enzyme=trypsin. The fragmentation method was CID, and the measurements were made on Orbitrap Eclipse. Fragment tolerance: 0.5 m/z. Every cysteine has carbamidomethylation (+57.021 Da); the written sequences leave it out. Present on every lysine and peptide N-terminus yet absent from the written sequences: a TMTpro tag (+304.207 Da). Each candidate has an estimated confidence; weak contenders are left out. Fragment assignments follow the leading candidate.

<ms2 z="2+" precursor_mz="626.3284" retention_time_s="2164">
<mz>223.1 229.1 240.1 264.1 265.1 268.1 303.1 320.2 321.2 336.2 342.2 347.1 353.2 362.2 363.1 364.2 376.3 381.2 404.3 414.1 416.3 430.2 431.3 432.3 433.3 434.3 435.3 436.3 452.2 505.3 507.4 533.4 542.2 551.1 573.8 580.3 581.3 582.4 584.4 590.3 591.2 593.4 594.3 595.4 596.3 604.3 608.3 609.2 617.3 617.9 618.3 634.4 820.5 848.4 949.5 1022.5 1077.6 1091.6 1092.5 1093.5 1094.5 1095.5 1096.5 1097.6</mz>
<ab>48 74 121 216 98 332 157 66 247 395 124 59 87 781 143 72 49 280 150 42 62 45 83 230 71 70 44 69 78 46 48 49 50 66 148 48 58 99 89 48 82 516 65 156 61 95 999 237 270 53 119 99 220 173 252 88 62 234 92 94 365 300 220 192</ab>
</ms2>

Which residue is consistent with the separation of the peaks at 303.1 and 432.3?
The residue mass of glutamate (E) is 129.0, which matches the gap of 129.2.

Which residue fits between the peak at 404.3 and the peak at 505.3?
For a gap of 101.0, the match is threonine (T), with residue mass 101.0.

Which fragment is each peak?
mz,ion
303.1,y_3 +GAR
432.3,y_4 +E
618.3,y_6 +GE
848.4,y_8 +TE
404.3,b_1 +V
505.3,b_2 +T
634.4,b_3 +E
820.5,b_5 +GE
949.5,b_6 +E
1077.6,b_8 +GA
229.1,y_2-17
414.1,y_4-18
376.3,a_1
617.3,precursor-18^2
433.3,y_4 iso1

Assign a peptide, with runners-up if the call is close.
VTEGEEGAR
Estimated probability: 0.99